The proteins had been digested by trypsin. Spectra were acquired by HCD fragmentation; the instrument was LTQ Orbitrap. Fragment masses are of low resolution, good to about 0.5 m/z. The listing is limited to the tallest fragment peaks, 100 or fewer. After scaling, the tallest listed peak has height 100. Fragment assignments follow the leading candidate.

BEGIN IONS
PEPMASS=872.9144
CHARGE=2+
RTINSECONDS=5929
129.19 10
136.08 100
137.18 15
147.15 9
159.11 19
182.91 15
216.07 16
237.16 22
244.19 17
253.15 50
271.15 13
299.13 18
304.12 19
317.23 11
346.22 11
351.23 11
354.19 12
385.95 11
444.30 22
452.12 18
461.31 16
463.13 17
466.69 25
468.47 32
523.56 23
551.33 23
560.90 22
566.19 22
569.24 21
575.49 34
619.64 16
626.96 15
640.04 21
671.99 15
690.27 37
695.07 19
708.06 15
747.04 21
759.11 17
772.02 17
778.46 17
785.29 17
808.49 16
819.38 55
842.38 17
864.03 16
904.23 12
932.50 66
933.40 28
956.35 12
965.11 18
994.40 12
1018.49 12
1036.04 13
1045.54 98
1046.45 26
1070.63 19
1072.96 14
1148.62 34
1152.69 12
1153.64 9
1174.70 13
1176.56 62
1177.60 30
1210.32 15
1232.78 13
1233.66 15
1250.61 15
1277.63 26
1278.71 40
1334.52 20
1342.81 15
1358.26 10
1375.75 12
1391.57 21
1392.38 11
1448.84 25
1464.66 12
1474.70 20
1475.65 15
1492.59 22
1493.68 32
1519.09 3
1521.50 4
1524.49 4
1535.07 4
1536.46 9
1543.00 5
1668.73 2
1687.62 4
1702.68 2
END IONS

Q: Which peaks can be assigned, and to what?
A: y2 253.15, y3 354.19, y6 569.24, b2 244.19, b6 690.27, b7 819.38, b8 932.50, b8++ 466.69, b9 1045.54, b10 1176.56, b11 1277.63, b12 1334.52, b13 1391.57, b14 1492.59, b14++ 747.04, b14-H2O 1474.70, a2 216.07, a10 1148.62, precursor-H2O++ 864.03, immonium Y 136.08, b8 isotope 933.40, b9 isotope 1046.45, b10 isotope 1177.60, b13 isotope 1392.38

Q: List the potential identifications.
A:
1. SRDPAYELLMTGGTYA (almost certain, 99%)

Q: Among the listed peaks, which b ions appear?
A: b2, b6, b7, b8, b9, b10, b11, b12, b13 and b14.